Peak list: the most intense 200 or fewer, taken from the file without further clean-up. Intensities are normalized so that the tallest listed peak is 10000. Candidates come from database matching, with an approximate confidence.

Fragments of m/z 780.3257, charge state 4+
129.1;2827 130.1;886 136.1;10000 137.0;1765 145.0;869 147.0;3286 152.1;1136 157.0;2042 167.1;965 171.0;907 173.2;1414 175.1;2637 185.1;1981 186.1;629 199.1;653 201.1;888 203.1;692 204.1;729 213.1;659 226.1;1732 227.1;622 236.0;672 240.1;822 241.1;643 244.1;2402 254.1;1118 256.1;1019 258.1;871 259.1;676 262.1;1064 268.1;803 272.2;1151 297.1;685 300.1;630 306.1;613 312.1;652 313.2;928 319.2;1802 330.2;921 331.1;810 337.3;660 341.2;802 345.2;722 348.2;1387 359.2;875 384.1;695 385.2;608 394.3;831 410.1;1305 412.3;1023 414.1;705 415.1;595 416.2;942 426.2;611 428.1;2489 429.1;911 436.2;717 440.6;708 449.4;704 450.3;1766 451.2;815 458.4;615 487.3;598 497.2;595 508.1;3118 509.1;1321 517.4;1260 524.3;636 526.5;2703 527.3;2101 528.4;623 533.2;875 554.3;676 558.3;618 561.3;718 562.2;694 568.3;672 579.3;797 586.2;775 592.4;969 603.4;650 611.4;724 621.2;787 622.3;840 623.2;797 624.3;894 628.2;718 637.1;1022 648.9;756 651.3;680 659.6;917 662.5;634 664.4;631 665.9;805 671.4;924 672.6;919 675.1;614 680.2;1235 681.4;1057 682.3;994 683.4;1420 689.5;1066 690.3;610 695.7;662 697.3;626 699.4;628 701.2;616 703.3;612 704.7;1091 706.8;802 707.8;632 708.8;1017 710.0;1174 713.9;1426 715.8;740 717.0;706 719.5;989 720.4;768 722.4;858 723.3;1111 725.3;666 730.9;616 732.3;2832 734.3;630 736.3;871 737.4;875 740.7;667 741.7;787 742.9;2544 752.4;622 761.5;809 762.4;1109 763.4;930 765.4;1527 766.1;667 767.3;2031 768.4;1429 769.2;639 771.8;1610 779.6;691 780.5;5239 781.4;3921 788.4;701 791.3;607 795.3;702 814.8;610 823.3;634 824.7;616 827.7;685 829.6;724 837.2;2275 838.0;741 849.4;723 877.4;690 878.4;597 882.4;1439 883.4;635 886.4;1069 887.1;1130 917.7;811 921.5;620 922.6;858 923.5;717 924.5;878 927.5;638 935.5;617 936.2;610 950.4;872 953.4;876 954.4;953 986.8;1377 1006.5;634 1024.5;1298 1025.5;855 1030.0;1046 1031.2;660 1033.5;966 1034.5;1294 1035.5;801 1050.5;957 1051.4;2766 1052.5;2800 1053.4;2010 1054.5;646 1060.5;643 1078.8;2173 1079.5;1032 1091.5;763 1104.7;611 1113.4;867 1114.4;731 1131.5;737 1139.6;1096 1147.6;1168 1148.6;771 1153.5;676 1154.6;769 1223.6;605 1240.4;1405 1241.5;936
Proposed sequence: SSSSTTASSS(ph)PSTVVHSAHSEAADSTEMGDK
P(correct): 0.60
Alternatives: SSSSTTASS(ph)SPSTVVHSAHSEAADSTEMGDK (prob. 0.10); SSSSTTAS(ph)SSPSTVVHSAHSEAADSTEMGDK (prob. 0.10)
Neutral mass: 3117.274 Da
Peaks accounted for (best match): y_1 or a_2 = 147.0; b_2 = 175.1; b_3-H2O or y_2-H2O = 244.1; y_2 or b_3 = 262.1; y_3 = 319.2; y_4 or b_5 = 450.3; b_6-H2O = 533.2; y_5 = 579.3; b_7 = 622.3; y_6 = 680.2; y_7 = 767.3; y_8 = 882.4; y_8 M+1 = 883.4; y_17++ = 886.4; y_9 = 953.4; y_19++ = 986.8; y_10 = 1024.5; y_10 M+1 = 1025.5; y_20++ = 1030.0; b_11 = 1060.5; y_21++ = 1078.8; y_12 = 1240.4; y_12 M+1 = 1241.5

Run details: The biological source of the sample is Mus musculus. Acquisition instrument: Orbitrap Fusion Lumos. The fragment scans are low resolution (about ±0.5 m/z).